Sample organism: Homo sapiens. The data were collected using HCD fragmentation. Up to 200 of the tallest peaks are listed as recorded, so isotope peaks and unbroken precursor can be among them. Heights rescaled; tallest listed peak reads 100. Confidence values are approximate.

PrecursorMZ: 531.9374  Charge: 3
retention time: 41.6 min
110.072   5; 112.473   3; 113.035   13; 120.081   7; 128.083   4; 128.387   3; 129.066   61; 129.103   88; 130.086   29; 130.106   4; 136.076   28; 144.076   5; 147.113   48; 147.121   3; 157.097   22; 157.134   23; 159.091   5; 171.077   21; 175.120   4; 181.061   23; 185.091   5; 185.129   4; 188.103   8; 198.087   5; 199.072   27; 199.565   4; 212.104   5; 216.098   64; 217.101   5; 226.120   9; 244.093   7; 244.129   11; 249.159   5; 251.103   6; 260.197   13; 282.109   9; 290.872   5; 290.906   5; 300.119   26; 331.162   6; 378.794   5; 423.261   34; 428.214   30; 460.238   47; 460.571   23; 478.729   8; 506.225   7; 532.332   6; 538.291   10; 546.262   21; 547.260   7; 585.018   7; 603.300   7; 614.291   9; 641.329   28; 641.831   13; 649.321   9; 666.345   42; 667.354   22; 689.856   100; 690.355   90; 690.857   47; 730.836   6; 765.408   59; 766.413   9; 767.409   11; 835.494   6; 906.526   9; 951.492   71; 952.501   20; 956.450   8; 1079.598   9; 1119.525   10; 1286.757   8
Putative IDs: {"TNPSDKWVQDYIK": 0.99}
Modified residues: none; Precursor error: +4.3 ppm; From protein: C-C motif chemokine 14 (CCL14, Q16627); Residues: 76-88; Organism: Homo sapiens; Order taken from the database: T1-N2, S4-D5
Explained peaks: 147.11 is y1 | 260.20 is y2 | 423.26 is y3 | 538.29 is y4 | 666.35 is y5 | 765.41 is y6 | 951.49 is y7 | 1079.60 is y8 | 641.33 is y10++ | 689.86 is y11++ | 460.24 is y11+++ | 216.10 is b2 | 129.10 is y1-H2O | 130.09 is y1-NH3 | 649.32 is y5-NH3 | 198.09 is b2-H2O | 199.07 is b2-NH3 | 188.10 is a2 | 157.10 is int PS-CO | 185.09 is int PS | 212.10 is int NP | 244.09 is int QD | 244.13 is int DK | 282.11 is int PSD-H2O | 300.12 is int PSD | 331.16 is int SDK | 428.21 is int PSDK | 506.23 is int VQDY | 614.29 is int PSDKW | 136.08 is immonium Y | 159.09 is immonium W | 130.11 is y1-H2O isotope | 217.10 is b2 isotope | 460.57 is y11+++ isotope | 641.83 is y10++ isotope | 667.35 is y5 isotope | 690.36 is y11++ isotope | 690.86 is y11++ 2nd isotope | 766.41 is y6 isotope | 952.50 is y7 isotope